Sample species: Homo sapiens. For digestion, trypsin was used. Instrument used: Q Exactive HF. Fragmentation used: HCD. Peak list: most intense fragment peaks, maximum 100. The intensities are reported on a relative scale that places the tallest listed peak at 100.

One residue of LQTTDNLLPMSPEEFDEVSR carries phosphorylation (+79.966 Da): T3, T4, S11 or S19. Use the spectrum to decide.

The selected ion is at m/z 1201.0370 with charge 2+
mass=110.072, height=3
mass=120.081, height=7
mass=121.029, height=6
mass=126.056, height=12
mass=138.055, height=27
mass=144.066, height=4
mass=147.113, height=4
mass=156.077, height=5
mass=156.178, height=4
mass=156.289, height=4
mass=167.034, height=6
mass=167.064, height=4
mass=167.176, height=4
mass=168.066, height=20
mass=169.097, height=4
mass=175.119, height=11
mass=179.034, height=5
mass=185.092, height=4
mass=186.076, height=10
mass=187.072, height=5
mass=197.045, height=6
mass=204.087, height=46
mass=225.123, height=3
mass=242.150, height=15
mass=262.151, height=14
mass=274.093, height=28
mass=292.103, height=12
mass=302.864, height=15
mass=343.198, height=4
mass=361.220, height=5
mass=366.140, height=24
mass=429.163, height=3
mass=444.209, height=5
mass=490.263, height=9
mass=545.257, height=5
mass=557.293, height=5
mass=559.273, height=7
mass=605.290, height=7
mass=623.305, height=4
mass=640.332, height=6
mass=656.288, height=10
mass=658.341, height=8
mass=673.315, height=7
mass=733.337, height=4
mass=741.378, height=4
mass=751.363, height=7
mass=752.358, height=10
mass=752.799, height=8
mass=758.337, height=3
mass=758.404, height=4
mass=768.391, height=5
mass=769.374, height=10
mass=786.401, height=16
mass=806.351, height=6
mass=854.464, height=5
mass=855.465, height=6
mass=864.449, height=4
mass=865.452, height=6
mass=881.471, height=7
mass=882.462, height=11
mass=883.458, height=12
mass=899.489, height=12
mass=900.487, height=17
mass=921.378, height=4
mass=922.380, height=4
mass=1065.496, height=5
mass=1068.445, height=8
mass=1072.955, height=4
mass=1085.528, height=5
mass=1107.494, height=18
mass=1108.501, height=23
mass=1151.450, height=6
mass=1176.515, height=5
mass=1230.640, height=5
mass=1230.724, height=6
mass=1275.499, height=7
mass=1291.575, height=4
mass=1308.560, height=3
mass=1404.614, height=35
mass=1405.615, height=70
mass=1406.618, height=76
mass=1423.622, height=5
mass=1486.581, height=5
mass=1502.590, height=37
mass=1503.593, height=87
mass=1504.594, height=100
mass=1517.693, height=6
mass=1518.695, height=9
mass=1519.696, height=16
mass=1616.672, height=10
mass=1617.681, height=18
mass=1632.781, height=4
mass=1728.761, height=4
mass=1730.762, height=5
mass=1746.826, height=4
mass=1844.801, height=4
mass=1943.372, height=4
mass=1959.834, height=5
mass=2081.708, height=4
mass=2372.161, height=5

Agreement with b7 at 786.401, b8 at 899.489 and y12 at 1502.590 is found for S11 but not for T4. Take b7 at 786.401, b8 at 899.489 and y12 at 1502.590: this evidence fits S11 and not T3. It is S11, and not S19, that fits y2 at 262.151, y6 at 752.358 and y9 at 1107.494. With the modification at S11, the peptide reads LQTTDNLLPMS[Phospho]PEEFDEVSR.

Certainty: 0.99
Peak assignments: 120.081 (imm F), 175.119 (y1), 225.123 (b2-NH3), 242.150 (b2), 262.151 (y2), 343.198 (b3), 361.220 (y3), 444.209 (internal-TDNL), 490.263 (y4), 559.273 (b5), 605.290 (y5), 656.288 (b6-NH3), 673.315 (b6), 752.358 (y6), 758.404 (a7), 768.391 (b7-H2O), 769.374 (b7-NH3), 786.401 (b7), 881.471 (b8-H2O), 882.462 (b8-NH3), 899.489 (b8), 1107.494 (y9), 1108.501 (y9+i), 1176.515 (y10-H3PO4), 1404.614 (y12-H3PO4), 1502.590 (y12), 1517.693 (y13-H3PO4), 1518.695 (y13-H3PO4+i), 1728.761 (y14)